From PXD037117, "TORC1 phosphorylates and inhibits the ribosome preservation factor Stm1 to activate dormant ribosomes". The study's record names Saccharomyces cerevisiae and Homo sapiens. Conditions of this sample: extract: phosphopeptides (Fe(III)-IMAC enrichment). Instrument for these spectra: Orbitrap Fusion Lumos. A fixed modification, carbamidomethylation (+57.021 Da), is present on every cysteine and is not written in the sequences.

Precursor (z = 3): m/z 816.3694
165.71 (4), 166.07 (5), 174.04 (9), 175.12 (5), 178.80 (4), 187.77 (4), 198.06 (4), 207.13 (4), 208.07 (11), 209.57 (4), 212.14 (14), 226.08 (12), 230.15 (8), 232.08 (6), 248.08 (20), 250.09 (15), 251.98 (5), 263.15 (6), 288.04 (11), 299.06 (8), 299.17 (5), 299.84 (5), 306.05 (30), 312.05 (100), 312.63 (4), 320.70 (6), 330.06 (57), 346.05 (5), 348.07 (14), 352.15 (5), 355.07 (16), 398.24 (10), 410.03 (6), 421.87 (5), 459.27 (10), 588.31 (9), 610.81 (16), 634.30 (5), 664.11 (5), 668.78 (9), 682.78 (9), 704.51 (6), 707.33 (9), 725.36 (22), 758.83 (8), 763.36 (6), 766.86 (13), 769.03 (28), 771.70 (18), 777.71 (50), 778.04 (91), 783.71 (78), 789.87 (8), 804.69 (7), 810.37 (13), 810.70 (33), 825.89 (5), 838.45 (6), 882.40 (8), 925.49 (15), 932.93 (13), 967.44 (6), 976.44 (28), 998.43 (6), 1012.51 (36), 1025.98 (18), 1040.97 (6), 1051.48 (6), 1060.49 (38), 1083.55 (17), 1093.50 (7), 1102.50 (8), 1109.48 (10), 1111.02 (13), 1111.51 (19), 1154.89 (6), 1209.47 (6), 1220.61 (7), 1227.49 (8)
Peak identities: 175.12 (y1) | 459.27 (y4) | 588.31 (y5) | 725.36 (y6) | 838.45 (y7) | 925.49 (y8) | 1012.51 (y9) | 1083.55 (y10) | 1220.61 (y11) | 610.81 (y11++) | 789.87 (y14++) | 882.40 (y16++) | 932.93 (y17++) | 976.44 (y18++) | 1025.98 (y19++) | 1109.48 (y20++) | 230.15 (b2) | 998.43 (b9) | 1227.49 (b11) | 682.78 (b12++) | 967.44 (y18-H2O++) | 1060.49 (y20-H3PO4++) | 1111.02 (y21-H3PO4++) | 212.14 (b2-H2O) | 299.17 (b3-H3PO4) | 398.24 (b4-H3PO4) | 1209.47 (b11-H2O) | 783.71 (precursor-H3PO4+++) | 810.37 (precursor-H2O+++) | 810.70 (precursor-NH3+++) | 1111.51 (y21-H3PO4++ 13C)
Leading candidate: KTS(ph)VSTNAENDHASSLHEGNLR
Estimated probability: 80%
Competing matches: KTSVS(ph)TNAENDHASSLHEGNLR (prob. 20%)